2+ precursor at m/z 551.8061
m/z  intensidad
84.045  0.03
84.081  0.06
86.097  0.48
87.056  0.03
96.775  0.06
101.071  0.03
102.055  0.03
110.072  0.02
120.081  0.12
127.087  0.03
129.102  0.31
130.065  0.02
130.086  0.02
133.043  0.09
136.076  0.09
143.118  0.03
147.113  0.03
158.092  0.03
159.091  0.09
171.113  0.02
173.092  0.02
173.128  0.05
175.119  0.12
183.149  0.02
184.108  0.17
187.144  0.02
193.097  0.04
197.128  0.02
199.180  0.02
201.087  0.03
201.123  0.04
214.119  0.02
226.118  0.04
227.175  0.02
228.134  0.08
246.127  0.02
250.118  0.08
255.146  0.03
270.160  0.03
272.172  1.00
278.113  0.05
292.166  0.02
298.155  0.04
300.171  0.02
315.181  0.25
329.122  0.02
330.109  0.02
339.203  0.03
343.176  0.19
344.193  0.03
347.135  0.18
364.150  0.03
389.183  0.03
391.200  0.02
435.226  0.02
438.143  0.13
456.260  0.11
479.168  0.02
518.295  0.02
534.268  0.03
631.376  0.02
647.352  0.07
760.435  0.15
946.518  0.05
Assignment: [+57.0215]-REIIDMLR
Reliability: about even, 60%
Close rivals: RE[+57.0215]IIDMLR [less likely, 30%]
Positional isomers that this scan does not fully resolve.
Annotation for the leading candidate: 84.045 is Imm-E-H2O, 86.097 is Imm-L/I, 102.055 is Imm-E, 158.092 is y1-NH3, 175.119 is y1, 315.181 is a2, 343.176 is b2, 456.260 is b3, 534.268 is y4, 647.352 is y5, 760.435 is y6

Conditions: Proteins were subjected to digestion with trypsin. MS2 spectra: HCD, acquired on Q Exactive.